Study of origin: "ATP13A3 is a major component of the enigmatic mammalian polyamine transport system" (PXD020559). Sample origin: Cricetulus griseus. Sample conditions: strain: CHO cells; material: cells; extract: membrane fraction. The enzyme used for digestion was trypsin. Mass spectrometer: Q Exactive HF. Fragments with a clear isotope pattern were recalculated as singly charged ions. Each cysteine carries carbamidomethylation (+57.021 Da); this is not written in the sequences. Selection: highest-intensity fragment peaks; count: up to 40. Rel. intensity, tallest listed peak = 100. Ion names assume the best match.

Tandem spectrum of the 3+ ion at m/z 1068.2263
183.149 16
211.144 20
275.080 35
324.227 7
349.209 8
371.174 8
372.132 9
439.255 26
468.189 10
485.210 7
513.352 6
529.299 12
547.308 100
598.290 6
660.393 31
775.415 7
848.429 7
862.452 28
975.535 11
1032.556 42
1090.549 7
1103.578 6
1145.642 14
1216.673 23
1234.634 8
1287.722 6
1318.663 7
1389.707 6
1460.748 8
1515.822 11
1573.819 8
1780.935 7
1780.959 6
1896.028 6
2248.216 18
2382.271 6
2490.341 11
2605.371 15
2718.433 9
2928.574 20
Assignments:
- 547.31: y5
- 1032.56: y10
- 275.08: b2
- 660.39: y6
- 862.45: y8
- 439.26: PLID internal
- 1216.67: y12
- 211.14: PL internal
- 2928.57: y28
- 2248.22: y22
- 183.15: PL-CO internal
- 2605.37: y25
- 1145.64: y11
- 529.30: y5-H2O
- 2490.34: y24
- 975.54: y9
- 1515.82: y15
- 468.19: b4-NH3
- 372.13: b3
- 2718.43: y26
- 371.17: CPL internal
- 349.21: y3
- 324.23: PLI internal
- 485.21: b4
- 775.42: y7
- 1780.94: y17
- 1287.72: y13
First choice: NCPLIDLEGPSLLHQDLAALGISDIPTTTK (prob. 0.99)
Modified residues: only the fixed ones
Chemical formula: C140H232N36O47S
Error: -0.6 ppm
Explained intensity: 85%
Precursor neutral mass: 3201.657 Da